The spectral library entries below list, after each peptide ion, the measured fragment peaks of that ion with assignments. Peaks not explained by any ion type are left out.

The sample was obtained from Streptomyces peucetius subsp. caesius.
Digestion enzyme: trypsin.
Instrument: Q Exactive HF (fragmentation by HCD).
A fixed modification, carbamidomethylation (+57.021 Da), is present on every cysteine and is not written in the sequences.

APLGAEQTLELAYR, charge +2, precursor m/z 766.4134
[129.066,4] = internal GA
[136.076,8] = Y immonium
[141.102,60] = a2
[143.118,6] = internal LG-28
[158.092,5] = y1-17
[169.097,70] = b2
[171.113,10] = internal LG
[175.119,24] = y1
[183.149,30] = internal PL-28
[197.129,8] = internal TL-18
[211.143,16] = internal PL
[215.139,6] = internal TL
[242.150,6] = internal LGA
[264.171,12] = b3-18
[268.166,25] = internal PLG
[282.182,9] = b3
[311.209,13] = a4
[329.146,5] = internal AEQ
[338.182,10] = y2
[339.203,35] = b4
[382.244,11] = a5
[409.221,15] = y3
[410.238,11] = b5
[468.245,9] = internal PLGAE
[511.288,5] = a6
[522.303,22] = y4
[539.280,8] = b6
[651.349,15] = y5
[722.377,5] = y13-17^2
[730.891,12] = y13^2
[764.432,21] = y6
[865.477,41] = y7
[975.521,6] = y8-18
[976.506,13] = y8-17
[993.536,32] = y8
[1122.582,51] = y9
[1193.613,26] = y10
[1233.613,6] = y11-17
[1250.637,100] = y11
[1363.724,44] = y12
P(correct): 99%

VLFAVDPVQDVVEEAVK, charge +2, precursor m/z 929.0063
[129.103,15] = y1-18
[130.086,9] = y1-17
[147.113,11] = y1
[169.134,18] = internal PV-28
[171.113,10] = internal AV
[185.165,48] = a2
[191.118,21] = internal FA-28
[197.129,12] = internal PV
[213.160,90] = b2
[219.113,58] = internal FA
[233.164,10] = internal LF-28
[246.180,6] = y2
[261.160,17] = internal LF
[286.139,8] = internal AVD
[312.158,7] = internal VDP
[317.219,9] = y3
[318.182,32] = internal FAV
[325.187,14] = internal PVQ
[332.197,29] = internal LFA
[343.160,9] = internal VQD
[360.229,69] = b3
[403.271,20] = a4
[431.266,43] = b4
[433.207,22] = internal FAVD
[440.214,20] = internal DPVQ
[446.261,10] = y4
[530.339,7] = b5
[539.286,15] = internal PVQDV
[575.307,12] = y5
[606.827,10] = y11^2
[638.348,9] = internal PVQDVV
[674.376,16] = y6
[773.441,9] = y7
[888.465,12] = y8
[1016.527,24] = y9
[1115.592,9] = y10
[1212.646,100] = y11
[1327.676,65] = y12
[1426.746,26] = y13
[1497.782,8] = y14
P(correct): 99%